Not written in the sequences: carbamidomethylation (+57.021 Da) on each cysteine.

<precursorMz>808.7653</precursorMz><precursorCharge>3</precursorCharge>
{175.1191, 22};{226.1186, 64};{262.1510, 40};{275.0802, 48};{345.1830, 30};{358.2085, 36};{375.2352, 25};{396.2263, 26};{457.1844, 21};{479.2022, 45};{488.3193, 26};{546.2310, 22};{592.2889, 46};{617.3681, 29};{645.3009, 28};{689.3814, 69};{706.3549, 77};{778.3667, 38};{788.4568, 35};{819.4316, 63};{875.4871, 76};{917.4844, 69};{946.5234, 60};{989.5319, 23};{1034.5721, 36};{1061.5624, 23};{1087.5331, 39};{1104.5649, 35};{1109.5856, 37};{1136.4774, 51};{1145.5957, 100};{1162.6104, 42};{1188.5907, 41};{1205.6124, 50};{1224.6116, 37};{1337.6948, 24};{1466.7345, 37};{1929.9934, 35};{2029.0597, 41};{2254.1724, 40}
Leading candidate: GLPQVAVGHVELDYASVNLVESK, very high
Chemical formula: C108H174N28O35
Mass error: +1.8 ppm
Matched intensity: 31%
Bonds covered: 11 of 22
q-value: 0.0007
Protein: NADPH-dependent 7-cyano-7-deazaguanine reductase (queF, A0A330GEI6)
Taxon: Enterobacter cloacae
Precursor neutral mass: 2423.274 Da
Peak annotations:
875.49 y8
689.38 y6
946.52 y9
2029.06 y19
2254.17 y21
1466.73 y13
1109.59 y10
1224.61 y11
1929.99 y18
788.46 y7
396.23 b4
1337.69 y12

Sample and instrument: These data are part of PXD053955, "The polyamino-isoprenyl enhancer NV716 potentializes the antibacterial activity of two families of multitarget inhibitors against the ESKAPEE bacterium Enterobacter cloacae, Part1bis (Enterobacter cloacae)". Taxonomy: Enterobacter cloacae. Conditions of this sample: strain: ATCC 23355; material: cell lysate; extract: streptavidin enrichment of click-labelled proteins. Digestion was done with trypsin. Measured on Q Exactive Plus. Fragments with a clear isotope pattern were recalculated as singly charged ions.